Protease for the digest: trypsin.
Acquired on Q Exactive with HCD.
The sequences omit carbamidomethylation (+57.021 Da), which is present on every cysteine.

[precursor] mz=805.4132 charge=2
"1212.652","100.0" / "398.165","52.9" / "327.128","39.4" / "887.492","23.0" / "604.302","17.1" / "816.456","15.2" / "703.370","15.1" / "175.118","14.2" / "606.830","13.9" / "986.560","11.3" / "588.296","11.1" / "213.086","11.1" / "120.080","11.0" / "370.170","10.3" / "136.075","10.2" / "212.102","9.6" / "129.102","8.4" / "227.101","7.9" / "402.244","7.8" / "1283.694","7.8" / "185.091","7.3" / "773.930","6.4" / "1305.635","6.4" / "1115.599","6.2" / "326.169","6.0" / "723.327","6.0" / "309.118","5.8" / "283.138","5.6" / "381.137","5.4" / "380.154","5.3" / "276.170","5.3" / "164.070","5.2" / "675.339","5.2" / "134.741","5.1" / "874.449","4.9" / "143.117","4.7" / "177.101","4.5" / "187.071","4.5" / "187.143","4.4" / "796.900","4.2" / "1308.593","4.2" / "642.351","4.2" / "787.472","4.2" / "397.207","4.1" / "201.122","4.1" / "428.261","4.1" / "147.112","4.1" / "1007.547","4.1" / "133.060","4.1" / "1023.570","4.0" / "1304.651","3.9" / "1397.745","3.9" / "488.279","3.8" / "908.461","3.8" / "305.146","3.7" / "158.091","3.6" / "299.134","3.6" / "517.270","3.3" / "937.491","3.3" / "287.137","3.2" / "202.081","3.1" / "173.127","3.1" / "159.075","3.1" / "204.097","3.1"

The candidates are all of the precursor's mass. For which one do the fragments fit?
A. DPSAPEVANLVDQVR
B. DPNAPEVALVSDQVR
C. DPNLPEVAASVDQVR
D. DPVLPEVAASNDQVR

Final answer: B, DPNAPEVALVSDQVR.

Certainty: 0.99
Labelled peaks: 175.118 -> y1 | 402.244 -> y3 | 517.270 -> y4 | 604.302 -> y5 | 703.370 -> y6 | 816.456 -> y7 | 887.492 -> y8 | 986.560 -> y9 | 1115.599 -> y10 | 1212.652 -> y11 | 606.830 -> y11^2 | 1283.694 -> y12 | 642.351 -> y12^2 | 213.086 -> b2 | 327.128 -> b3 | 398.165 -> b4 | 723.327 -> b7 | 158.091 -> y1-17 | 309.118 -> b3-18 | 380.154 -> b4-18 | 381.137 -> b4-17 | 185.091 -> a2 | 299.134 -> a3 | 370.170 -> a4 | 796.900 -> precursor-17^2 | 212.102 -> internal-PN | 227.101 -> internal-PE | 283.138 -> internal-PNA | 326.169 -> internal-PEV | 397.207 -> internal-APEV